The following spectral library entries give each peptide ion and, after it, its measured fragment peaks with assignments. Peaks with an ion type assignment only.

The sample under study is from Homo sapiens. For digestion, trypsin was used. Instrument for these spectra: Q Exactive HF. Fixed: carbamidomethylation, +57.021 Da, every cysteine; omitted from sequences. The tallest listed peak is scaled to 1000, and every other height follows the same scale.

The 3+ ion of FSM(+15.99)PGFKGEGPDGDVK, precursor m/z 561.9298
• 120.081[625] Imm-F
• 129.103[1000] y1-H2O
• 130.087[133] y1-NH3
• 147.113[274] y1
• 207.114[102] a2
• 235.110[61] b2
• 246.183[219] y2
• 418.232[53] y4
• 651.822[163] y13++
• 687.335[83] y7
• 873.398[129] y9
Reliability: very strong, 99%

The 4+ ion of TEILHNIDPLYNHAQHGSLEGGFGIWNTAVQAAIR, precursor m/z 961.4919
• 110.072[419] Imm-H
• 120.081[1000] Imm-F
• 136.076[510] Imm-Y
• 159.092[829] Imm-W
• 175.120[691] y1
• 231.099[221] b2
• 288.204[170] y2
• 344.186[182] b3
• 558.345[316] y5
• 655.352[194] b11++
• 657.408[501] y6
• 728.451[532] y7
• 799.732[204] b22+++
• 829.500[543] y8
• 867.754[451] b24+++
• 880.444[167] b15++
• 905.460[238] b25+++
• 926.504[286] y9-NH3
• 936.482[665] b8
• 940.478[178] b16-NH3++
• 943.542[891] y9
• 1033.513[210] b9
• 1042.528[172] y20++
• 1077.551[162] b19++
• 1111.589[175] y10-H2O
• 1112.597[344] y10-NH3
• 1129.609[782] y10
• 1199.093[176] b22++
• 1281.691[194] y12-H2O
• 1299.702[182] y12
• 1301.137[406] b24++
• 1309.689[179] b11
• 1310.683[211] b11 isotope
• 1357.677[233] b25++
Reliability: very strong, 99%

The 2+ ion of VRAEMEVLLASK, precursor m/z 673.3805
• 112.087[33] Imm-R-NH3
• 129.103[1000] y1-H2O
• 130.087[122] y1-NH3
• 147.113[230] y1
• 216.135[44] y2-H2O
• 234.146[153] y2
• 305.184[76] y3
• 408.212[45] b7++
• 418.271[35] y4
• 510.275[32] y9++
• 664.869[97] parent-NH3++
• 716.342[95] b6
• 815.412[192] b7
• 928.498[201] b8
• 1041.586[88] b9
• 1112.620[84] b10
• 1171.649[41] a11
• 1199.651[33] b11
Reliability: very strong, 99%